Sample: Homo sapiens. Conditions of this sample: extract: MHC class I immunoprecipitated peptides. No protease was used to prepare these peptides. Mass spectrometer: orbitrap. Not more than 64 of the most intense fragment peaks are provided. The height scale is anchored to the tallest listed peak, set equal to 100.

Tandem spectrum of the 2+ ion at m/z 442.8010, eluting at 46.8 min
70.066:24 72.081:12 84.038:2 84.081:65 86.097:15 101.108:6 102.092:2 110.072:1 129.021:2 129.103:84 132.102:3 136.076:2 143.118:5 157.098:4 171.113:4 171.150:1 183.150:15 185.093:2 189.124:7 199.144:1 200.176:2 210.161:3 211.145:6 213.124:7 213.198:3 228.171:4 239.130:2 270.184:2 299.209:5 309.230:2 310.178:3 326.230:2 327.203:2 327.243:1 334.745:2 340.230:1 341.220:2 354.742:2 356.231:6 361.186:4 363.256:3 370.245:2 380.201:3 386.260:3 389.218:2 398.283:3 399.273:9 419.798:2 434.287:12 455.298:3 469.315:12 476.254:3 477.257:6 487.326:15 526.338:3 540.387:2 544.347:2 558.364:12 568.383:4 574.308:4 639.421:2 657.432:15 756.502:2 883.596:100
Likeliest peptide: KVVAKGLGL
Reliability: 99%
Runners-up: none found
Chemical formula: C41H77N11O10
Precursor mass error: +2.2 ppm
Explained intensity: 38%
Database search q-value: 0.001
Source protein: Filamin-A (FLNA, P21333)
Order not shown by the fragments: K5-L7
What each peak is: 132.102 y1, 189.124 y2, 487.326 y5, 558.364 y6, 657.432 y7, 756.502 y8, 228.171 b2, 327.243 b3, 398.283 b4, 171.113 y2-H2O, 341.220 y4-H2O, 370.245 y8-NH3++, 210.161 b2-H2O, 211.145 b2-NH3, 309.230 b3-H2O, 340.230 b7-NH3++, 101.108 a1, 200.176 a2, 434.287 parent-NH3++, 270.184 internal VVA, 299.209 internal VAK, 356.231 internal VAKG, 72.081 V immonium, 84.081 K-NH3 immonium, 86.097 L/I immonium